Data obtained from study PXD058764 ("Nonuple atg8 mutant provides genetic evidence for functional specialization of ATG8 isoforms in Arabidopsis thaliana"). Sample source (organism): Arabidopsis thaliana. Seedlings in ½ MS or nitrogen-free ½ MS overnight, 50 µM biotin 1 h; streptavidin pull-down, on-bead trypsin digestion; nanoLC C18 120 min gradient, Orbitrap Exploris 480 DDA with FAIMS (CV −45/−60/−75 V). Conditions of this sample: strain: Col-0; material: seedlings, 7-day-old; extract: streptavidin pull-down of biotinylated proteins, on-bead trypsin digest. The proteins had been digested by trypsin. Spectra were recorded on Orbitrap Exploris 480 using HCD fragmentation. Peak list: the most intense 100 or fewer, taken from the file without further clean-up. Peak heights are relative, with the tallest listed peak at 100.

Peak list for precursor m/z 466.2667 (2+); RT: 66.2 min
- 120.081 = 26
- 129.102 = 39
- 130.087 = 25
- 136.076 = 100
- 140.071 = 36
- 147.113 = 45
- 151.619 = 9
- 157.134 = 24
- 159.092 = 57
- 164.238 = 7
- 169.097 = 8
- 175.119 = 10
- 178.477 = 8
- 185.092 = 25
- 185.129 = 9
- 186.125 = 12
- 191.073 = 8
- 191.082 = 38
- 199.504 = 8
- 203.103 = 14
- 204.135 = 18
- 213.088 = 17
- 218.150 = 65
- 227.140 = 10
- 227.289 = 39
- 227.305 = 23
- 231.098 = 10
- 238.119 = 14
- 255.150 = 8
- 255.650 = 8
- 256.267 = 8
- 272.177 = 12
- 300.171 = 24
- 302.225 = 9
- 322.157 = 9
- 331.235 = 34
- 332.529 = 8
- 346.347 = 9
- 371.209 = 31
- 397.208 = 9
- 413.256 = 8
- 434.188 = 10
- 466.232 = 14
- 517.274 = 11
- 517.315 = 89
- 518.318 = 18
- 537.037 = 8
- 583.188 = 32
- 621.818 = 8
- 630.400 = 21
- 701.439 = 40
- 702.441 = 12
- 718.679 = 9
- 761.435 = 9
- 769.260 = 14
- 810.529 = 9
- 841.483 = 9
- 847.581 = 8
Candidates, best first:
#1 ETAIWIAK [weak]
#2 ETAIWLAK [weak]
I/L variants: identical fragment masses.
Precursor neutral mass: 930.519 Da
Assigned peaks for the leading candidate: y1 147.113; y2 218.150; y3 331.235; y4 517.315; y5 630.400; y6 701.439; b2 231.098; y1-H2O 129.102; y1-NH3 130.087; b2-H2O 213.088; b4-H2O 397.208; a2 203.103; AIW internal 371.209; IWI internal 413.256; W immonium 159.092; y4 isotope 518.318; y6 isotope 702.441